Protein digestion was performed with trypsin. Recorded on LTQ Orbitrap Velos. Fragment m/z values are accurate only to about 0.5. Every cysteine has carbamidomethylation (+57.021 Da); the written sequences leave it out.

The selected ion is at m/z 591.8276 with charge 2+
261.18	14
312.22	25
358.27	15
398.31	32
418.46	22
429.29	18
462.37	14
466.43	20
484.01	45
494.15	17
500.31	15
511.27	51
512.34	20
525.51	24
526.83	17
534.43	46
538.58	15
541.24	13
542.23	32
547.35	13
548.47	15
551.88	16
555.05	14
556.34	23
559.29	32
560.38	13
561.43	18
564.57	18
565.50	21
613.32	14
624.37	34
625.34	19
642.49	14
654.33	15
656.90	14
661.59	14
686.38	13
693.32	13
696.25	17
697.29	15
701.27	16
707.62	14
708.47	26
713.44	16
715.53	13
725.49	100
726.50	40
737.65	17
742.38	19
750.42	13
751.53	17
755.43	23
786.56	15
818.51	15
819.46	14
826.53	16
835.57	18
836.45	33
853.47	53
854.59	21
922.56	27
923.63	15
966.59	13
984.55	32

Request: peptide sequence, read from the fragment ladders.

The precursor m/z of 591.8276 at charge 2+ translates to a neutral mass of 1181.641 Da.

The y series is read from the C-terminus and starts from water plus a proton (19.018):
y2 261.18: +242.16 = perhaps E + L/I, or K/Q + N (order unknown)
y3 398.31: +137.13 = H
y4 511.27: +112.96 = L/I
y5 624.37: +113.10 = L/I
y6 725.49: +101.12 = T
y7 853.47: +127.98 = K/Q
y8 966.59: +113.12 = L/I
Last y -> MH+ (whole peptide): 216.06 = perhaps D + T, or E + S (order unknown)

b series read N-terminus first; origin at a proton (1.007):
b 559.29: +558.28 = an unread stretch
b 922.56: +363.27 = an unread stretch
From the last b ion to the whole peptide (MH+, less water): 242.08 = perhaps E + L/I, or K/Q + N (order unknown)

Partial sequence: (216.06 Da)L(K/Q)TLLH(242.16 Da). Each L may be isoleucine.

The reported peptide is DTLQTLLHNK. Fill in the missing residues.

The gap of 216.06 is DT, calculated 216.075.
The gap of 242.16 is NK, calculated 242.138.
Calculated mass 1181.640 Da; observed 1181.641 Da.

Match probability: 99%
Explained peaks: 261.18 -> y2; 312.22 -> b3-H2O; 398.31 -> y3; 484.01 -> y8^2+; 511.27 -> y4; 512.34 -> y4 iso1; 534.43 -> y9^2+; 541.24 -> b5-H2O; 542.23 -> b5-NH3; 559.29 -> b5; 560.38 -> b5 iso1; 624.37 -> y5; 654.33 -> b6-H2O; 708.47 -> y6-NH3; 725.49 -> y6; 726.50 -> y6 iso1; 836.45 -> y7-NH3; 853.47 -> y7; 854.59 -> y7 iso1; 922.56 -> b8; 923.63 -> b8 iso1; 966.59 -> y8